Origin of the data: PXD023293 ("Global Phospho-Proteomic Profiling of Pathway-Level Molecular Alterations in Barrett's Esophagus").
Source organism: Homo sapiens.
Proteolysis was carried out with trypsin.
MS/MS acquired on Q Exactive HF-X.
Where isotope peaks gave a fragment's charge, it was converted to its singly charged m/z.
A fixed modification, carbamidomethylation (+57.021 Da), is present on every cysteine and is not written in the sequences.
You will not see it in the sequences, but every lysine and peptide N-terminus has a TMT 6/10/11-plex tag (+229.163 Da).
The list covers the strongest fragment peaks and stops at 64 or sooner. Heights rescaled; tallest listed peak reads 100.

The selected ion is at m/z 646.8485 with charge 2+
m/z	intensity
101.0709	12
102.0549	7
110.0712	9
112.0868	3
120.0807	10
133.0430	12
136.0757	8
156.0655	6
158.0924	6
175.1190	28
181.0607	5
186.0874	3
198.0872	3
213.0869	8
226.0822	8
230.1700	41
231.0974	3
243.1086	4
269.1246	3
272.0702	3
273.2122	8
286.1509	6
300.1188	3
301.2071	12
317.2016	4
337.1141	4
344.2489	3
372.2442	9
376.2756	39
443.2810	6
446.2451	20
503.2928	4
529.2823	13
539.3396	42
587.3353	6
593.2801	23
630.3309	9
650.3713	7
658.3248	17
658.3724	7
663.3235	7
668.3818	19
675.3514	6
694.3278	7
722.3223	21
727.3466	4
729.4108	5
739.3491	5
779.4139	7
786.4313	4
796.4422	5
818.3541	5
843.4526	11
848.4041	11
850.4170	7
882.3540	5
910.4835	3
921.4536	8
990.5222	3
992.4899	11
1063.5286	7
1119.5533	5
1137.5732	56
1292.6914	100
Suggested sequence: AAAGSAAGGFQR
How sure: 99%
Lower-ranked matches: -
Mods: only the fixed ones
Precursor mass error: -0.9 ppm
Intensity explained: 42%
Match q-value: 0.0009
Protein match: AT-rich interactive domain-containing protein 1B (ARID1B, Q8NFD5)
Position in protein: 476-487
Species: Homo sapiens
Measured neutral mass: 1291.682 Da
Residues whose order the peaks leave open: G4-S5
Annotation: 175.1190 y_1 | 850.4170 y_9 | 921.4536 y_10 | 992.4899 y_11 | 301.2071 b_1 | 372.2442 b_2 | 443.2810 b_3 | 587.3353 b_5 | 658.3724 b_6 | 729.4108 b_7 | 786.4313 b_8 | 843.4526 b_9 | 990.5222 b_10 | 158.0924 y_1-NH3 | 286.1509 y_2-NH3 | 273.2122 a_1 | 344.2489 a_2 | 1292.6914 parent | 186.0874 int(AGG) | 101.0709 imm. Q | 112.0868 imm. R-NH3 | 120.0807 imm. F | 230.1700 tag ion